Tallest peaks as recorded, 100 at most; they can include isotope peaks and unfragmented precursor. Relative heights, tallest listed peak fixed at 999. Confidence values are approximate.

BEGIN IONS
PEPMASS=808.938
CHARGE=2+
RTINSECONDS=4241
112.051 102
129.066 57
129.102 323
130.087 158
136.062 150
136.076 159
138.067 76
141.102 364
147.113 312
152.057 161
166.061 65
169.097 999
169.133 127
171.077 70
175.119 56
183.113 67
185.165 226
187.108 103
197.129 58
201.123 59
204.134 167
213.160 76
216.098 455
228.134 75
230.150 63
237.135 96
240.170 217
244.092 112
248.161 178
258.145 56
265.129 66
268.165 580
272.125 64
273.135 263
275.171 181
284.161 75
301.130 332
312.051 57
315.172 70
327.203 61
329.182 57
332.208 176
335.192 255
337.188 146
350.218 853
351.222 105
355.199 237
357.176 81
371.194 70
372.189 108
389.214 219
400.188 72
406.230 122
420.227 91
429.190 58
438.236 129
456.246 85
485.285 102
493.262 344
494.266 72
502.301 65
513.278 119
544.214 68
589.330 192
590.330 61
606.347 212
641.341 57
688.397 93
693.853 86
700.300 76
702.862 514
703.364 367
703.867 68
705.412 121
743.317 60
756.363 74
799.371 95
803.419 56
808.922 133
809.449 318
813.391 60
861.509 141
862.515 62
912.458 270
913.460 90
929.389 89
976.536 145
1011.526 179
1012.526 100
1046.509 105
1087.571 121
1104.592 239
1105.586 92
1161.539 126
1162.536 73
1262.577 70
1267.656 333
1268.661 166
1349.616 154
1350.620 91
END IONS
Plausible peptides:
1. LVHYQDGVVISASTK [99%]
Share of listed intensity explained: 55%
Bond coverage: 13 of 14
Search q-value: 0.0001
From protein: Large ribosomal subunit protein uL18m (mrpl-18, P34378)
Protein positions: 57-71
Organism: Caenorhabditis elegans
Stretches of unproven order: L1-V2
Annotation:
350.218 → b3
702.862 → y13++
216.098 → int(QD-CO)
703.364 → y13++ M+1
493.262 → y5
1267.656 → y12
301.130 → int(HY)
129.102 → y1-H2O
147.113 → y1
912.458 → b8
273.135 → int(HY-CO)
335.192 → y3
1104.592 → y11
185.165 → a2
606.347 → y6
1011.526 → b9
248.161 → y2
332.208 → b3-H2O
1268.661 → y12 M+1
136.076 → Imm-Y
130.087 → y1-NH3
976.536 → y10
861.509 → y9
406.230 → y4
705.412 → y7
1087.571 → y11-NH3
513.278 → b4
244.092 → int(QD)
351.222 → b3 M+1
485.285 → a4
1012.526 → b9 M+1
237.135 → int(VH)
1105.586 → y11 M+1
913.460 → b8 M+1
693.853 → y13-H2O++
213.160 → b2
756.363 → b6
494.266 → y5 M+1
371.194 → int(DGVV)
703.867 → y13++ M+2
544.214 → int(HYQD)
183.113 → int(IS-H2O)
272.125 → int(DGV)
230.150 → y2-H2O
862.515 → y9 M+1
813.391 → b7
201.123 → int(IS)
429.190 → int(HYQ)
641.341 → b5

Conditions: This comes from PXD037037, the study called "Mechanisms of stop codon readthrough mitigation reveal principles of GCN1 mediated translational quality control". Species listed for the study: Caenorhabditis elegans and Homo sapiens. enzyme=trypsin. The mass spectrometer used was Q Exactive HF, with HCD as the fragmentation method.